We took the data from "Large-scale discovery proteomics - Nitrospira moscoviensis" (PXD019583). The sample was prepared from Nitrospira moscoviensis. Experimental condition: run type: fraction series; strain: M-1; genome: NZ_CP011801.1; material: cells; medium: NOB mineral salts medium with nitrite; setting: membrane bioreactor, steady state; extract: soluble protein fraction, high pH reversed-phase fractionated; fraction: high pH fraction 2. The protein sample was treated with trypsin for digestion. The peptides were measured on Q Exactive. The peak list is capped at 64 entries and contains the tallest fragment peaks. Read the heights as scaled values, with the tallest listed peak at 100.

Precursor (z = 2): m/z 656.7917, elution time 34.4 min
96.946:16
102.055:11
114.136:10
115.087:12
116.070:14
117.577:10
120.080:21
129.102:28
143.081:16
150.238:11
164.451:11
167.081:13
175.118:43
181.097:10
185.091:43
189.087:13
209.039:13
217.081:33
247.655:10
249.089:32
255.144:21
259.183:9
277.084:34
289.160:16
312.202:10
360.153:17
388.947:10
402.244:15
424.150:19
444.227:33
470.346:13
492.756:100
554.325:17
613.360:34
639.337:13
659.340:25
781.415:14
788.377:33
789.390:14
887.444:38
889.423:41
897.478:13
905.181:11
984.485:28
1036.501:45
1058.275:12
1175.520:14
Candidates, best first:
1. M[+15.9949]EFTEEQINR (confidence 99%)
Modified residues: oxidation on M1
Mass error: -5.8 ppm
Share of listed intensity explained: 35%
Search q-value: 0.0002
Protein's organism: Nitrospira moscoviensis
Measured neutral mass: 1311.569 Da
Order not shown by the fragments: M1-E2, E6-Q7
What each peak is: 1036.501: y8; 175.118: y1; 889.423: y7; 277.084: b2; 788.377: y6; 249.089: a2; 659.340: y5; 120.080: F immonium; 424.150: b3; 360.153: b3-CH4SO; 289.160: y2; 402.244: y3; 102.055: E immonium